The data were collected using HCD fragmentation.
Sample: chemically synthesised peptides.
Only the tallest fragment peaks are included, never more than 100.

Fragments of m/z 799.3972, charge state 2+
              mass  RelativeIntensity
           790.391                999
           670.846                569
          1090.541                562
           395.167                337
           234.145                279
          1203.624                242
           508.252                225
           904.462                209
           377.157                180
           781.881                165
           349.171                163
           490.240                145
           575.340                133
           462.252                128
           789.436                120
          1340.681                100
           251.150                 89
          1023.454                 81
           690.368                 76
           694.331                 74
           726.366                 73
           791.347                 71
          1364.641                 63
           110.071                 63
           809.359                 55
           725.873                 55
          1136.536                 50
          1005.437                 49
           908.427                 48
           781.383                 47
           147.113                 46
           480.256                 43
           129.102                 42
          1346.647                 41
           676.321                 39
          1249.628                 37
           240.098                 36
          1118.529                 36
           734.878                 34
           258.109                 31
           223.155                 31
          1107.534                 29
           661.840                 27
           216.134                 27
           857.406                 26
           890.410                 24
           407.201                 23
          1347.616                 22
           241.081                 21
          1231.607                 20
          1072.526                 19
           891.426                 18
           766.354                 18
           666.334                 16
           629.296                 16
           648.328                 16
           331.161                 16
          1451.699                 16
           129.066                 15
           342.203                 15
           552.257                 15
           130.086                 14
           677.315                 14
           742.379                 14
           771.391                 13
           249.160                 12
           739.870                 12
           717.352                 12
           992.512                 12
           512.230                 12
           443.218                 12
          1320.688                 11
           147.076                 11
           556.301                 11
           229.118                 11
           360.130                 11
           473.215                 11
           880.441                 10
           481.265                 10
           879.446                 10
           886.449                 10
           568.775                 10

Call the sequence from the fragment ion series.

With a charge of 2+, the precursor at m/z 799.3972 amounts to 1596.780 Da as a neutral molecule.

y-ion series, C-terminus onward, starting at 19.018 (water plus a proton):
y1 147.113: +128.095 = K
y2 234.145: +87.032 = S
y3 349.171: +115.026 = D
y4 462.252: +113.081 = L/I
y5 575.340: +113.088 = L/I
y6 690.368: +115.028 = D
y7 789.436: +99.068 = V
y8 904.462: +115.026 = D
y9 1090.541: +186.079 = W
y10 1203.624: +113.083 = L/I
y11 1340.681: +137.057 = H
From the final y ion to the full peptide (MH+): 257.11 = a mass that would fit A + W, or E + Q

The b ladder begins at 1.007 (a proton) and is read from the N-terminus:
b2 258.109: +257.102 = a mass that would fit A + W, or C(+57.02) + P, or E + Q
b3 395.167: +137.058 = H
b4 508.252: +113.085 = L/I
b5 694.331: +186.079 = W
b6 809.359: +115.028 = D
b7 908.427: +99.068 = V
b8 1023.454: +115.027 = D
b9 1136.536: +113.082 = L/I
b10 1249.628: +113.092 = L/I
b11 1364.641: +115.013 = D
The last b ion falls 215.14 short of MH+ minus water, which corresponds to a mass that would fit K + S

Result: <gap 257.102>HLWDVDLLDSK, incomplete where a mass is shown. Each L may be isoleucine.

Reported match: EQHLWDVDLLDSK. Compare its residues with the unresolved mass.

257.102 Da is EQ, whose residues add up to 257.101.
Peptide mass: 1596.778 Da (calculated).

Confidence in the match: very high, 99%
Annotation:
- y1 +K, 147.113
- y2 +S, 234.145
- y3 +D, 349.171
- y4 +L, 462.252
- y5 +L, 575.340
- y6 +D, 690.368
- y7 +V, 789.436
- y8 +D, 904.462
- y9 +W, 1090.541
- y10 +L, 1203.624
- y11 +H, 1340.681
- y11(2+), 670.846
- y12(2+) +Q, 734.878
- b2 +EQ, 258.109
- b3 +H, 395.167
- b4 +L, 508.252
- b5 +W, 694.331
- b6 +D, 809.359
- b7 +V, 908.427
- b8 +D, 1023.454
- b8(2+), 512.230
- b9 +L, 1136.536
- b9(2+), 568.775
- b10 +L, 1249.628
- b11 +D, 1364.641
- y1-18, 129.102
- y1-17, 130.086
- y2-18, 216.134
- y3-18, 331.161
- y8-18, 886.449
- y9-18, 1072.526
- y11-18(2+), 661.840
- y12-18(2+), 725.873
- y12-17(2+), 726.366
- b2-18, 240.098
- b2-17, 241.081
- b3-18, 377.157
- b4-18, 490.240
- b5-18, 676.321
- b6-18, 791.347
- b7-18, 890.410
- b8-18, 1005.437
- b9-18, 1118.529
- b10-18, 1231.607
- b11-18, 1346.647
- b11-17, 1347.616
- a4, 480.256
- a5, 666.334
- p-18(2+), 790.391
- internal HL-28, 223.155
- internal DL, 229.118
- internal HL, 251.150
- internal DLL, 342.203
- internal HLWD, 552.257
- imm(H), 110.071